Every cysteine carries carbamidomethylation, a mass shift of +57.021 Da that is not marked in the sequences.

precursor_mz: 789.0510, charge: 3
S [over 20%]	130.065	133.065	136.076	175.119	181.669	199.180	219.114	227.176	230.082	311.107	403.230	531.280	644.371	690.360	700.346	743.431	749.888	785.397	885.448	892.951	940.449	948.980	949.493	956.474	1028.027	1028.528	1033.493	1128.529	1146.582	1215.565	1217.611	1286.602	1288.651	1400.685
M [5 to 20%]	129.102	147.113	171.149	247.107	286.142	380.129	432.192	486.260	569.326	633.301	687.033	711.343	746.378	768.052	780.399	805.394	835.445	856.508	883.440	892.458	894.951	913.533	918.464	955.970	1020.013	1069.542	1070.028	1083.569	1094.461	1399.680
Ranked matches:
#1 YM(ox)SALDVAVLASSTGHDVEGAQK, probability 0.99
PTMs: oxidation on M2; Elemental formula: C100H161N27O37S; Backbone bonds with an ion: 14 of 22; Protein match: histidine kinase (Rv3365c, Q93IG6); Residues: 92-114; Measured neutral mass: 2364.131 Da
Explained peaks: {"y1-H2O": 129.102, "immonium Y": 136.076, "y1": 147.113, "b2-CH4SO": 247.107, "internal DVA": 286.142, "b2": 311.107, "b3-H2O": 380.129, "y4": 403.230, "y14++": 700.346, "y7": 746.378, "y15++": 749.888, "y16++": 785.397, "y8": 883.440, "y18++": 892.458, "y9": 940.449, "y19++": 948.980, "y21++": 1028.027, "y21++ iso1": 1028.528, "y11": 1128.529, "y12": 1215.565, "y13": 1286.602, "y14": 1399.680, "y14 iso1": 1400.685}
Likely interfering peptide: AAM(ox)AALDIDPAFAER, 2+, precursor 789.39. Ions: y1 175.119, b5 432.192, y6 690.360, y9 1033.493, y10 1146.582, y12 1288.651

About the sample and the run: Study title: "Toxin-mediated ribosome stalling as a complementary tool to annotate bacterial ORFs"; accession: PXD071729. The sample under study is from Mycobacterium tuberculosis H37Rv. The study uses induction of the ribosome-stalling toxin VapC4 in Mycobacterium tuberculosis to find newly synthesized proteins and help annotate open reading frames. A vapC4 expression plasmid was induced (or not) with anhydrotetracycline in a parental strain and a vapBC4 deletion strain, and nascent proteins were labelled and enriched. Proteolysis: trypsin. Mass spectrometer used: Orbitrap Eclipse.